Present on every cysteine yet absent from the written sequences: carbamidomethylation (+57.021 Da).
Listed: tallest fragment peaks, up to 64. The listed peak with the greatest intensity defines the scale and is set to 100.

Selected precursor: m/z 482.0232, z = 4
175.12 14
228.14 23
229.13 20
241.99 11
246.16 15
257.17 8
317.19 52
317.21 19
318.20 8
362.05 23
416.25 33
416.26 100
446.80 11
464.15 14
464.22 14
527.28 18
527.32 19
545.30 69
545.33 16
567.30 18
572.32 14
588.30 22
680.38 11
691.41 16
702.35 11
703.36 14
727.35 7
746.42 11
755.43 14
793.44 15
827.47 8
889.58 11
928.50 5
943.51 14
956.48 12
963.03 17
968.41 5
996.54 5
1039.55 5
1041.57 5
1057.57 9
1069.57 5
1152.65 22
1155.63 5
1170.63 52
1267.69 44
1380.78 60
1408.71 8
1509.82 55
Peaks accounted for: y1 +R = 175.12; y2 +A = 246.16; y3 +A = 317.19; y4 +V = 416.26; y5 +E = 545.30; y7 +PL = 755.43; b2 +LN = 228.14; b7 = 827.47; b9 +EL = 1069.57; b10 +T = 1170.63; b11 +P = 1267.69; b12 +L = 1380.78; b13 +E = 1509.82; y2-NH3 = 229.13; y5-H2O = 527.28; b10-H2O = 1152.65
Match: LNLKDKDELTPLEVAAR (confidence 99%)
Chemical formula: C84H145N23O28; Monoisotopic mass: 1924.0629 Da; Backbone bonds with an ion: 10 of 16; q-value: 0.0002; Taxon: Fasciola hepatica; Precursor neutral mass: 1924.064 Da; Order not fixed by the main ion series: L1-N2, L3-D7, E8-L9

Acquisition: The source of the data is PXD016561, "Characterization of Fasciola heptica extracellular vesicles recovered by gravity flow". Species of origin: Fasciola hepatica. Experimental condition: material: extracellular vesicles from excretory-secretory products; time: adult stage, 5 h culture; extract: gravity flow dialysis isolation. The enzyme used for digestion was trypsin.